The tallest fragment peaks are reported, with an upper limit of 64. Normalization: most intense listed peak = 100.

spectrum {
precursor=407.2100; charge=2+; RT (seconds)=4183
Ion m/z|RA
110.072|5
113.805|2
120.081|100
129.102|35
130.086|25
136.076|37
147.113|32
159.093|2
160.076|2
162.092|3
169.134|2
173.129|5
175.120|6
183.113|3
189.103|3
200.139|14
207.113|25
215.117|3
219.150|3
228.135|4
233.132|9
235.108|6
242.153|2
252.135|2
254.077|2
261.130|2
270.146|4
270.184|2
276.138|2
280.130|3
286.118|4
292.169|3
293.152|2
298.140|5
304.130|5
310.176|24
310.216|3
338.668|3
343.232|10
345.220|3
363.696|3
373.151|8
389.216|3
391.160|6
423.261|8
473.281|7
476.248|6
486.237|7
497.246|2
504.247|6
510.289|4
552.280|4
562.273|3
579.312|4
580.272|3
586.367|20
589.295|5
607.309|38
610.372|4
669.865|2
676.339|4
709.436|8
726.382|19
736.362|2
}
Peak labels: 147.113 y1 +K; 310.176 y2 +Y; 423.261 y3 +L; 510.289 y4 +S; 579.312 y5 +S(-h2o); 726.382 y6 +F; 363.696 y6++; 235.108 b2 +SF; 304.130 b3 +S(-h2o); 391.160 b4 +S; 504.247 b5 +L; 129.102 y1-H2O; 130.086 y1-NH3; 293.152 y2-NH3; 286.118 b3-H2O; 373.151 b4-H2O; 486.237 b5-H2O; 207.113 a2; 276.138 a3; 476.248 a5; 252.135 internal S(-h2o)SL-H2O; 270.146 internal S(-h2o)SL; 120.081 F immonium; 136.076 Y immonium
Candidates:
#1 SFS(-h2o)SLYK: probable
PTMs: dehydration on S3
Formula: C39H56N8O11
Monoisotopic mass: 812.4069 Da
Cleavages seen: 6 of 6

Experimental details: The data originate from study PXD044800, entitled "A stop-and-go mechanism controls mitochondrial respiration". Species sampled: Saccharomyces cerevisiae. The sample: material: mitochondria. Cleavage enzyme: trypsin. The peptides were measured on Orbitrap Exploris 480.